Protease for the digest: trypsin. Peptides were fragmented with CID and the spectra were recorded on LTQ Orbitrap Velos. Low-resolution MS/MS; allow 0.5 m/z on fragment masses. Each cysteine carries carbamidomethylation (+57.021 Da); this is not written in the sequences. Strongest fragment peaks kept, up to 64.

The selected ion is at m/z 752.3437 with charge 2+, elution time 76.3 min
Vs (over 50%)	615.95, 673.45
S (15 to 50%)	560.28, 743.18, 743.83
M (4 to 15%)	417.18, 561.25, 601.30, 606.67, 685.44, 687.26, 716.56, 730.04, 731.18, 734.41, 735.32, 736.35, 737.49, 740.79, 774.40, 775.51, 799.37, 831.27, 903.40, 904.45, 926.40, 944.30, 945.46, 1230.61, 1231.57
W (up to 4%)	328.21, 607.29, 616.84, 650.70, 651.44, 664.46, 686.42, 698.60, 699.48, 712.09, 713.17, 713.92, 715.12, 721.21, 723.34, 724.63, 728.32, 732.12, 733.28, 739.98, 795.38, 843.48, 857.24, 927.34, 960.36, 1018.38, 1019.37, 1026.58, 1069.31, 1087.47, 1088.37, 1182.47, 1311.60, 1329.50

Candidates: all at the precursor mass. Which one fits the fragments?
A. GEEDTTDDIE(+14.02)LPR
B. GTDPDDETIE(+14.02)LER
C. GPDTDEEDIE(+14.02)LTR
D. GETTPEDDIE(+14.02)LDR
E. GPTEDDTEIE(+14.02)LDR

Choose B, GTDPDDETIE(+14.02)LER.

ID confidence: 0.90
Matched peaks: 417.18 is y3 | 560.28 is y4 | 561.25 is y4 iso1 | 601.30 is b6 | 615.95 is y10++ | 673.45 is y5 or y11++ | 730.04 is b7 | 743.18 is prec-H2O++ | 774.40 is y6 | 775.51 is y6 iso1 | 831.27 is b8 | 903.40 is y7 | 904.45 is y7 iso1 | 926.40 is b9-H2O | 927.34 is b9-H2O iso1 | 944.30 is b9 | 945.46 is b9 iso1 | 1018.38 is y8 | 1069.31 is b10-H2O | 1087.47 is b10 | 1182.47 is b11-H2O | 1230.61 is y10 | 1231.57 is y10 iso1 | 1311.60 is b12-H2O | 1329.50 is b12